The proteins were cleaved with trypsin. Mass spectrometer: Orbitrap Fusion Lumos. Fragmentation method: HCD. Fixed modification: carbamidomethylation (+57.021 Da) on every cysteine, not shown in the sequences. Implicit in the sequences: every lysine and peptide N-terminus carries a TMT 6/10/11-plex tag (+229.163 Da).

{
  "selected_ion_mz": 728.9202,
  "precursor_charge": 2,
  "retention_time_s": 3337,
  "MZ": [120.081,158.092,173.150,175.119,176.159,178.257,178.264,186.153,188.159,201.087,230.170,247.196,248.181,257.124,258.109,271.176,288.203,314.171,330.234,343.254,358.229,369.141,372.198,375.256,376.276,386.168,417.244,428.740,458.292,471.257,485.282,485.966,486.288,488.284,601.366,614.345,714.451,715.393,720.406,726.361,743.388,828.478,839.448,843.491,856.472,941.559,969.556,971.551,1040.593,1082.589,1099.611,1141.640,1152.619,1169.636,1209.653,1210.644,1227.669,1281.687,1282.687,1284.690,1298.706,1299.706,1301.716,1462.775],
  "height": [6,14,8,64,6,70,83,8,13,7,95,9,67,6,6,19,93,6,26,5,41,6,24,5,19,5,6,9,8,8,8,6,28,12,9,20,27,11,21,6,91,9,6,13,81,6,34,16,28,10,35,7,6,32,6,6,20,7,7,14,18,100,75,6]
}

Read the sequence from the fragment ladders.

A precursor at m/z 728.9202 with charge 2+ means a neutral mass of 1455.826 Da.

y ladder from the C-terminus, baseline water + proton = 19.018:
y1 175.119: +156.101 = R
y2 288.203: +113.084 = L/I
y3 417.244: +129.041 = E
y4 488.284: +71.040 = A
y5 601.366: +113.082 = L/I
y6 714.451: +113.085 = L/I
y7 843.491: +129.040 = E
y8 971.551: +128.060 = Q
y9 1099.611: +128.060 = Q
Gap between the last y ion and the whole peptide (MH+): 357.22 = Q with the terminal +229.16

From the N-terminus, the b series, with one proton (1.007) as its origin:
b1 358.229: +357.222 = Q with the terminal +229.16
b2 486.288: +128.059 = Q
b3 614.345: +128.057 = Q
b4 743.388: +129.043 = E
b5 856.472: +113.084 = L/I
b6 969.556: +113.084 = L/I
b7 1040.593: +71.037 = A
b8 1169.636: +129.043 = E
The last b ion falls 269.19 short of MH+ minus water, which corresponds to a gap (could be L/I + R, in either order)

Match: QQQELIAELR, calculated mass 1455.825 Da. The masses do not tell L from I, so that choice is not read from the ladders.

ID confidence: 0.99
Assignments: y1 (175.119) | y2 (288.203) | y3 (417.244) | y4 (488.284) | y5 (601.366) | y6 (714.451) | y7 (843.491) | y8 (971.551) | y9 (1099.611) | b1 (358.229) | b2 (486.288) | b3 (614.345) | b4 (743.388) | b5 (856.472) | b6 (969.556) | b7 (1040.593) | b8 (1169.636) | y1-NH3 (158.092) | y2-NH3 (271.176) | y4-NH3 (471.257) | y9-NH3 (1082.589) | b4-NH3 (726.361) | b5-NH3 (839.448) | b8-NH3 (1152.619) | a1 (330.234) | a2 (458.292) | a4 (715.393) | a5 (828.478) | a6 (941.559) | a8 (1141.640) | parent-NH3++ (720.406) | internal-AE (201.087) | internal-QQ (257.124) | internal-QE (258.109) | internal-IAE (314.171) | internal-QQE (386.168) | tag ion (230.170)